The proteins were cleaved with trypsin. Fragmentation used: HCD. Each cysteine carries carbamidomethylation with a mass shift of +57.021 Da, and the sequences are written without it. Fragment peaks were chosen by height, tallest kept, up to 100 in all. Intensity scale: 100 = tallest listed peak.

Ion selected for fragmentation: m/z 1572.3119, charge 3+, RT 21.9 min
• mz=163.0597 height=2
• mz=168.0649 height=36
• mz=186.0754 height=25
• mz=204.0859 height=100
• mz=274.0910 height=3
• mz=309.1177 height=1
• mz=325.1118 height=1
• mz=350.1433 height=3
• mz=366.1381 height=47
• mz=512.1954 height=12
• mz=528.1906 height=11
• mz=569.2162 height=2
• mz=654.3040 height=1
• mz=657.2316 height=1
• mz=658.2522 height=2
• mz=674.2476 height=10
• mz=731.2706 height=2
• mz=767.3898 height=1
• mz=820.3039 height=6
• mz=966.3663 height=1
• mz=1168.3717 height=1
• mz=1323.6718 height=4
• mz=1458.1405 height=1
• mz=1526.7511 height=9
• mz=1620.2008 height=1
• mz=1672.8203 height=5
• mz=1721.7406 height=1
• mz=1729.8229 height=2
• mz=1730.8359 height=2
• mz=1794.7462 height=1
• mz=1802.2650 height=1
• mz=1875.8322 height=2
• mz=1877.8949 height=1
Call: IVNETLYENTK plus an N-glycan near 3389 Da; its composition is open, taking the precursor as the M+2 isotope peak (prob. 90%)
Peak assignments: 654.3040 y5, 767.3898 y6, 168.0649 ox HexNAc-2H2O, 186.0754 ox HexNAc-H2O, 204.0859 ox HexNAc, 274.0910 ox NeuAc-H2O, 366.1381 ox HexHexNAc, 512.1954 ox HexHexNAcFuc, 528.1906 ox Hex2HexNAc, 657.2316 ox HexHexNAcNeuAc, 1323.6718 Y0, 1526.7511 Y1, 1672.8203 Y1+Fuc, 1729.8229 Y2, 1730.8359 Y2 isotope